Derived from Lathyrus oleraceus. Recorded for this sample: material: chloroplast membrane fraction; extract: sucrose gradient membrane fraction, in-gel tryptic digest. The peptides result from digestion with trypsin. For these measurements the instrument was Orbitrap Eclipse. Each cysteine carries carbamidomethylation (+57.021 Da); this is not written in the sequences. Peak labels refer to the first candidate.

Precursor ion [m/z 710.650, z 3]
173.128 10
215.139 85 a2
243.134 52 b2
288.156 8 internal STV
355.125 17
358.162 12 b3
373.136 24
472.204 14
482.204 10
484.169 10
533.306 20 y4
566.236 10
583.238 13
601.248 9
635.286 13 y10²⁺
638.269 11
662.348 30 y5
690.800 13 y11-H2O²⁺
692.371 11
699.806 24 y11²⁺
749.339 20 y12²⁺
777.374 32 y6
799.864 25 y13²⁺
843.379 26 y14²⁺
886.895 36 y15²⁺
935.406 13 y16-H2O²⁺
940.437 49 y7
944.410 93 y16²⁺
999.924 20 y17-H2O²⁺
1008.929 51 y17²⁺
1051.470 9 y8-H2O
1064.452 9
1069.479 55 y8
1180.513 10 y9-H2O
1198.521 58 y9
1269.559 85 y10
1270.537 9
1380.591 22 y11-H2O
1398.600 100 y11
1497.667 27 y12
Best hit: IEDSSTVEAEEYDETREK 0.99
Modifications: none | Molecular formula: C87H136N22O40 | Matched intensity: 86% | Cleavages seen: 14 of 17 | From protein: AIG1-type G domain-containing protein (KIW84_014572, A0A9D5GZA4) | Location: 735-752 | Observed mass: 2128.928 Da | Stretches of unproven order: T15-K18